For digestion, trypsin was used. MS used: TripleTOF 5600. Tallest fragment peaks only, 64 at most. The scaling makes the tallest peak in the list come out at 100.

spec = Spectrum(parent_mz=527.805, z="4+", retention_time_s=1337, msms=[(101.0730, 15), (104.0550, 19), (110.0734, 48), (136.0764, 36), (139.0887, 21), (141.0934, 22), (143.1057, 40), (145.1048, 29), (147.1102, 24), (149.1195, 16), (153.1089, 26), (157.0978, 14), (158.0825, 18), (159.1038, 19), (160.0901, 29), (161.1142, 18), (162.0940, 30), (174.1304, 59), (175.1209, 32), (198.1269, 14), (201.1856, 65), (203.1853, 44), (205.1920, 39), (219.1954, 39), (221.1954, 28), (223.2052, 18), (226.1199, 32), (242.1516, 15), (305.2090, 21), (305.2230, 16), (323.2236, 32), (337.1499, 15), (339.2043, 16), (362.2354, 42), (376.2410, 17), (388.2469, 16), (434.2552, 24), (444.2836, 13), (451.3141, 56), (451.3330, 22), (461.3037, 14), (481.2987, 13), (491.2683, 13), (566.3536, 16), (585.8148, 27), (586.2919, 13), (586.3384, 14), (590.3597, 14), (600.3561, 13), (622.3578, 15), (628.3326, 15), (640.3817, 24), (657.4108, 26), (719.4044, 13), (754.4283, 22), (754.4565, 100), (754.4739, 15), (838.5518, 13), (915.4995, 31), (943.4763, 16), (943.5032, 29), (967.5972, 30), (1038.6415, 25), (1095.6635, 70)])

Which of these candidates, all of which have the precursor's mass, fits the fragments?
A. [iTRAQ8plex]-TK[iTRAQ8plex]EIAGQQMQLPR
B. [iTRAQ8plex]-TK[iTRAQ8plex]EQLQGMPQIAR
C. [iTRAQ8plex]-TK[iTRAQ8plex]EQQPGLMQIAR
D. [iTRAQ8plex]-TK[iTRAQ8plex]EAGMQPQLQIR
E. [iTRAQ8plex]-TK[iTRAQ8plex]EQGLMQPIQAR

The peptide is [iTRAQ8plex]-TK[iTRAQ8plex]EAGMQPQLQIR (D). Count of matched b and y ions: 3 for A, 4 for B, 4 for C, 7 for D and 4 for E.

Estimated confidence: high
Ions assigned: 754.4565 (y6+), 1095.6635 (b5+), 175.1209 (y1+), 967.5972 (b3+), 657.4108 (y5+), 1038.6415 (b4+), 640.3817 (y5-NH3+), 104.0550 (imm(M)), 339.2043 (internal-PQL), 838.5518 (b2+)